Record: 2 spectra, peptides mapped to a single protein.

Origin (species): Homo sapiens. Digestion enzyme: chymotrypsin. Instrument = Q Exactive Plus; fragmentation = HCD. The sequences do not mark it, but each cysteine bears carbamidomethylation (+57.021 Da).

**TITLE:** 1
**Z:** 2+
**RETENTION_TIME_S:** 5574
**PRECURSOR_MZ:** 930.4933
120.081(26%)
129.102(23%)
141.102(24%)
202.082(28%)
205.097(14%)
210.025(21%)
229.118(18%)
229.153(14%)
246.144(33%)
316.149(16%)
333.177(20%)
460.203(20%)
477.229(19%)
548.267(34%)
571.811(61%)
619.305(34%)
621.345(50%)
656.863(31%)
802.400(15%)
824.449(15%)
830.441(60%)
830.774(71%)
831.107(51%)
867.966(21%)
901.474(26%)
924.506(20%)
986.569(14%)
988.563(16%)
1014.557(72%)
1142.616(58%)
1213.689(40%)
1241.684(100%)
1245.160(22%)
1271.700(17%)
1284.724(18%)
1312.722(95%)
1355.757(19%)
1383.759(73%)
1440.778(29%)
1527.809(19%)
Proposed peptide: TGSTEIGRVIQVAAGSSNL
Reliability: firm, 99%
Ion assignments:
  246.14 y2 +NL
  333.18 y3 +S
  477.23 y5 +GS
  548.27 y6 +A
  619.31 y7 +A
  1271.70 y13
  802.40 b8
  901.47 b9 +V
  1014.56 b10 +I
  1142.62 b11 +Q
  571.81 b11(2+)
  1241.68 b12 +V
  621.35 b12(2+)
  1312.72 b13 +A
  656.86 b13(2+)
  1383.76 b14 +A
  1440.78 b15 +G
  1527.81 b16 +S
  229.12 y2-17
  316.15 y3-17
  460.20 y5-17
  986.57 a10
  1213.69 a12
  1284.72 a13
  1355.76 a14
  202.08 int(SN)

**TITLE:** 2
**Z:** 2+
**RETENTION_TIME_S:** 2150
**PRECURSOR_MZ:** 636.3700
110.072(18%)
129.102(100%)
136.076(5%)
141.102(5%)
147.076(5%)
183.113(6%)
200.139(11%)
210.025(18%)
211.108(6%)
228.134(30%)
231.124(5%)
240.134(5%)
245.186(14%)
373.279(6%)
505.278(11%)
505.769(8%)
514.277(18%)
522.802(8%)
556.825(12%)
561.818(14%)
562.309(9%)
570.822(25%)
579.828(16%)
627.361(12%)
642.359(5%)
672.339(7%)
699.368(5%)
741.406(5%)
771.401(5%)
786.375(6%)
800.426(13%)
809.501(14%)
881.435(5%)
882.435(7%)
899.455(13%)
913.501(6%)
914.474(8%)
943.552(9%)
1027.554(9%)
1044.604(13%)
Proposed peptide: INTGKQEGAKLL
Reliability: firm, 99%
Ion assignments:
  245.19 y2 +LL
  373.28 y3 +K
  943.55 y9
  1044.60 y10 +T
  522.80 y10(2+)
  579.83 y11(2+) +N
  228.13 b2 +IN
  642.36 b6
  771.40 b7 +E
  899.46 b9 +GA
  1027.55 b10 +K
  514.28 b10(2+)
  570.82 b11(2+) +L
  741.41 y7-17
  211.11 b2-17
  881.44 b9-18
  882.44 b9-17
  505.28 b10-18(2+)
  505.77 b10-17(2+)
  561.82 b11-18(2+)
  562.31 b11-17(2+)
  200.14 a2
  627.36 prec-18(2+)

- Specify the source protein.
  Aldehyde dehydrogenase, mitochondrial (ALDH2, P05091).

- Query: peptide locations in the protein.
  TGSTEIGRVIQVAAGSSNL (261-279), INTGKQEGAKLL (374-385).

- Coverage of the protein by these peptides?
  Coverage = 31/517 residues = 6%.